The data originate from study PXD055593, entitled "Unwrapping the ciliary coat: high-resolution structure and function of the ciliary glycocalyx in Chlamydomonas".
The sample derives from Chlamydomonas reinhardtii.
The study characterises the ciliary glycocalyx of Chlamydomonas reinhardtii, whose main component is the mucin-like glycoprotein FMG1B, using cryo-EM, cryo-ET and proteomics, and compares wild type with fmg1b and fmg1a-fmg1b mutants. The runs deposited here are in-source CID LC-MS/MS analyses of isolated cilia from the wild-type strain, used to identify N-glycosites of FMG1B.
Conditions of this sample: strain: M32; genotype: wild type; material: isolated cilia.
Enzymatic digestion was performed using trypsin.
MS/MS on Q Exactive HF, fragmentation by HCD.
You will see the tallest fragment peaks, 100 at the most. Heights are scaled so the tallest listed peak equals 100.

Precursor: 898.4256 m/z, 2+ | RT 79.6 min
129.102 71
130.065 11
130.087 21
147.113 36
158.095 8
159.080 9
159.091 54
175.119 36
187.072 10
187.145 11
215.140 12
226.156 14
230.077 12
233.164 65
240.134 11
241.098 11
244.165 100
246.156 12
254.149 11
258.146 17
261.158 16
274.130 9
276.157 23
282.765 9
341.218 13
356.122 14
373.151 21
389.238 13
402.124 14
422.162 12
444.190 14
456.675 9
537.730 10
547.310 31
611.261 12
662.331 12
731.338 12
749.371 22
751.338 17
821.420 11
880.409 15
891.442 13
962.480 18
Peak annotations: 129.102: y1-H2O, 130.087: y1-NH3, 147.113: y1, 230.077: internal-GGD, 233.164: a2, 258.146: y2-H2O, 261.158: b2, 276.157: y2, 389.238: y3, 547.310: y5, 662.331: y6, 749.371: y7, 891.442: y9, 962.480: y10
Proposed sequence: FLGGGDDTAAAASN(deam)GTLEK [99%]
Modifications: deamidation on N14
Calculated mass: 1794.8272 Da
Precursor error: +5.3 ppm
Matched intensity: 42%
Bonds covered: 9 of 18
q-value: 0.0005
Protein: Uncharacterized protein (CHLRE_12g550400v5, A8IYH1)
Precursor neutral mass: 1794.837 Da